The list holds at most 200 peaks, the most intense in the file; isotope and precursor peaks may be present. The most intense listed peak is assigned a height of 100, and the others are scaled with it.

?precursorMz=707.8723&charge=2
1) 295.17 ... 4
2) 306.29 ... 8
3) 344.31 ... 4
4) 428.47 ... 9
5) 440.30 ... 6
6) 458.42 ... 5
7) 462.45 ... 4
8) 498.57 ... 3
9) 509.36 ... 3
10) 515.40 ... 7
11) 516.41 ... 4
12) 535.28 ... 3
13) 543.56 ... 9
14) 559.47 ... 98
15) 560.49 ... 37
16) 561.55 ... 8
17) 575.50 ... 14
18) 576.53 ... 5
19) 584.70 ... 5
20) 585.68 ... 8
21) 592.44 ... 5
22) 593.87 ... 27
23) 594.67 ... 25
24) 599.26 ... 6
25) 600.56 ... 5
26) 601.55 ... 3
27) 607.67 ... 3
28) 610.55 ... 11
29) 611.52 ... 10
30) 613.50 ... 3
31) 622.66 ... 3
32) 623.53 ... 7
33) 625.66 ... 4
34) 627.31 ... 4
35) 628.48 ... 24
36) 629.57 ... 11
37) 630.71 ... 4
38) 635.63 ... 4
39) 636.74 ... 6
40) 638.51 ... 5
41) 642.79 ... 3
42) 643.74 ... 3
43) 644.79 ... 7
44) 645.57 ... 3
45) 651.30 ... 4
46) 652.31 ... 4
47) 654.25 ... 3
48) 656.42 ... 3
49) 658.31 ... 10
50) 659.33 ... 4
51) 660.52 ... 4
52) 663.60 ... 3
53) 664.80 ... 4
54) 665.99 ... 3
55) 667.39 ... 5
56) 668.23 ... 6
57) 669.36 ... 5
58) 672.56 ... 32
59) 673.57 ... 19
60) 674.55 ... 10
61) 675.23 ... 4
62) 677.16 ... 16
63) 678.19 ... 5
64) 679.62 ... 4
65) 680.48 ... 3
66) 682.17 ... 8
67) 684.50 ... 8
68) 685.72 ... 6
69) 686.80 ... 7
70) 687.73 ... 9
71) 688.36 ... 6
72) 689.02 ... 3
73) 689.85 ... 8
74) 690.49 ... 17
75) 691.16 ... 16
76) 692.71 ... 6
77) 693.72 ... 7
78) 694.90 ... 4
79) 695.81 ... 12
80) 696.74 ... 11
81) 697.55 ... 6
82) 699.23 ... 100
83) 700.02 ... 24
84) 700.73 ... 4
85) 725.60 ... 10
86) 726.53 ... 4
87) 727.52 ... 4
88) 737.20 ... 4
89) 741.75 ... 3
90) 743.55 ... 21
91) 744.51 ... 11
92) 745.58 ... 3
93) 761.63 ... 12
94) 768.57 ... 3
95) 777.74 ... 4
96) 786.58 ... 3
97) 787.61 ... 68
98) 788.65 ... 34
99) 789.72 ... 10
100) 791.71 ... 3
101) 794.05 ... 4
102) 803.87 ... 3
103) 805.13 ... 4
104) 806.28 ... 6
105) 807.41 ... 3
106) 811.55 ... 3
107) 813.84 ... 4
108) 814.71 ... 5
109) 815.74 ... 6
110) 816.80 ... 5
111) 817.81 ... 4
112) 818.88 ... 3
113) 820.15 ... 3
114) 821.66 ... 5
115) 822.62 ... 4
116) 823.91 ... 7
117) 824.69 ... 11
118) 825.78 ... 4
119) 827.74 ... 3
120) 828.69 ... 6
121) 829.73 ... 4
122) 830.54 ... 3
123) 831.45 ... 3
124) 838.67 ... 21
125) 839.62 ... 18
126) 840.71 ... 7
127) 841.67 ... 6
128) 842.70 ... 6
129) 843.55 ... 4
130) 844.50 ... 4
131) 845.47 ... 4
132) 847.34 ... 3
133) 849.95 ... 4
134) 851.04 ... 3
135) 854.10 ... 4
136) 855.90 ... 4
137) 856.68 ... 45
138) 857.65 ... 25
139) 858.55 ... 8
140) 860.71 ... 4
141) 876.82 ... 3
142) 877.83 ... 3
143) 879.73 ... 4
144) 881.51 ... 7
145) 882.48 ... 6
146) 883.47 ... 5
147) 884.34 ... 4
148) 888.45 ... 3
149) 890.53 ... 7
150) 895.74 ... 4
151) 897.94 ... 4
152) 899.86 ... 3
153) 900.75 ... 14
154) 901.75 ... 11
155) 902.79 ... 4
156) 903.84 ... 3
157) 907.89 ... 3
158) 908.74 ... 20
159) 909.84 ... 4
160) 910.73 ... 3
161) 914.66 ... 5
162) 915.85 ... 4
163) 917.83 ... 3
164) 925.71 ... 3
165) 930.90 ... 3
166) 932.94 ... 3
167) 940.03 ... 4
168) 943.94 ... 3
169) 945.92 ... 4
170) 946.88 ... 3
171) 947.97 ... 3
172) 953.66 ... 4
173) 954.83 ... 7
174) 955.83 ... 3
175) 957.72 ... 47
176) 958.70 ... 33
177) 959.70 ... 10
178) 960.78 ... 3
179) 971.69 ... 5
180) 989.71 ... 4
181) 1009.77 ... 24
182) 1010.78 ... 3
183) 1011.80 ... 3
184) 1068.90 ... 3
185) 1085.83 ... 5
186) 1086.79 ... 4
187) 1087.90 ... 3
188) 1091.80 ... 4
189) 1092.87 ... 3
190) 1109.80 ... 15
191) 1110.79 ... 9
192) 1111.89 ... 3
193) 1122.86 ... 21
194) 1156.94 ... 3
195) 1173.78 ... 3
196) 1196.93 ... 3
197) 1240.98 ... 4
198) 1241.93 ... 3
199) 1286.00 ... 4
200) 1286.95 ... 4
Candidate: LDTQGLDLPGVMR
Certainty: 99%
Other contenders: none found
PTMs: none
Chemical formula: C60H103N17O20S
Precursor mass error: +1.0 ppm
Matched intensity: 42%
Bond coverage: 8 of 12
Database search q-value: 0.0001
Measured neutral mass: 1413.730 Da
Fragment ions:
306.29  y2
458.42  b4
462.45  y4
515.40  b5
543.56  y10++
559.47  y5
560.49  y5 iso1
610.55  b6-H2O
628.48  b6
629.57  b6 iso1
672.56  y6
699.23  p-H2O++
725.60  b7-H2O
743.55  b7
744.51  b7 iso1
787.61  y7
788.65  y7 iso1
838.67  b8-H2O
856.68  b8
857.65  b8 iso1
900.75  y8
953.66  b9
957.72  y9
958.70  y9 iso1
1091.80  b11-H2O
1092.87  b11-H2O iso1
1109.80  b11
1110.79  b11 iso1

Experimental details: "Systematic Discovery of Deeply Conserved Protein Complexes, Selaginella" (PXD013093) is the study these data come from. Biological source: Selaginella moellendorffii. The proteins were cleaved with trypsin. These spectra were measured on Orbitrap Fusion Lumos. Expect fragment mass errors of up to 0.5 m/z.